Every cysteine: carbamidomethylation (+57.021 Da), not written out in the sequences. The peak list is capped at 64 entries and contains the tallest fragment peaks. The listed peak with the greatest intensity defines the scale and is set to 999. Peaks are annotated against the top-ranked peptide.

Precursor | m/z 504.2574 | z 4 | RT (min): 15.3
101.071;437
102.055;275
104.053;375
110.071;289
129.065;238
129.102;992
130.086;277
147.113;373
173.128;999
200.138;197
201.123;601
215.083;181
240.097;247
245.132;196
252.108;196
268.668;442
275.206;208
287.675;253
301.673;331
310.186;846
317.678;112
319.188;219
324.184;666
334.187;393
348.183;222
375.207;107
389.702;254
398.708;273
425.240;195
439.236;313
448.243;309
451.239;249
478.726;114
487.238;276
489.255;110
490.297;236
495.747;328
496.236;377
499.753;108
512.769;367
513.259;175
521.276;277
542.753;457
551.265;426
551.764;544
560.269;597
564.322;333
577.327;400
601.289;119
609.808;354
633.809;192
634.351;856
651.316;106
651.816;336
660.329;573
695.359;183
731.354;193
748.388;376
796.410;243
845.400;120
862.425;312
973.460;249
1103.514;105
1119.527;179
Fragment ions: {"y1 +K": 147.113, "y2 +K": 275.206, "y4 +SQ": 490.297, "y5 +S": 577.327, "y6 +G": 634.351, "y6²⁺": 317.678, "y7 +N": 748.388, "y8 +N": 862.425, "y9²⁺ +Q": 495.747, "y10 +E": 1119.527, "y10²⁺": 560.269, "y11²⁺ +V": 609.808, "y12²⁺ +T": 660.329, "b2 +AK": 200.138, "b4 +HN": 451.239, "b5 +L": 564.322, "b6 +M": 695.359, "b6²⁺": 348.183, "b7 +T": 796.410, "b7²⁺": 398.708, "b8²⁺ +V": 448.243, "b9²⁺ +E": 512.769, "b11²⁺ +QN": 633.809, "y1-H2O": 129.102, "y1-NH3": 130.086, "y7-NH3": 731.354, "y8-NH3": 845.400, "y9-NH3": 973.460, "y9-NH3²⁺": 487.238, "y10-H2O²⁺": 551.265, "y10-NH3²⁺": 551.764, "y11-NH3²⁺": 601.289, "y12-H2O²⁺": 651.316, "y12-NH3²⁺": 651.816, "b3-H2O": 319.188, "b7-H2O²⁺": 389.702, "b8-H2O²⁺": 439.236, "precursor-H2O⁴⁺": 499.753, "int(TV-CO)": 173.128, "int(TV)": 201.123, "int(LM)": 245.132, "int(HN)": 252.108, "imm Q": 101.071, "imm E": 102.055, "imm M": 104.053, "imm H": 110.071}
Top hit: AKHNLMTVEQNNGSSQKK, probability 0.99
Modifications: none; Formula: C82H140N28O29S; Calculated mass: 2013.0062 Da; Error: -2.8 ppm; Intensity explained: 74%; Protein match: Serine/threonine-protein kinase PRP4 homolog (PRP4K, Q13523); Residues: 609-626; Precursor neutral mass: 2013.000 Da; Residues the ladder does not order: A1-K2, H3-N4, S15-Q16

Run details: Sample from Homo sapiens. The sample: extract: whole proteome; method: triplex SILAC (light/medium/heavy), basic reversed-phase fractionation, Q Exactive; silac mix: light lenalidomide 1 uM, medium lenalidomide 10 uM, heavy DMSO; fraction: 20. Digestion enzyme: trypsin. Fragment ions were generated by HCD.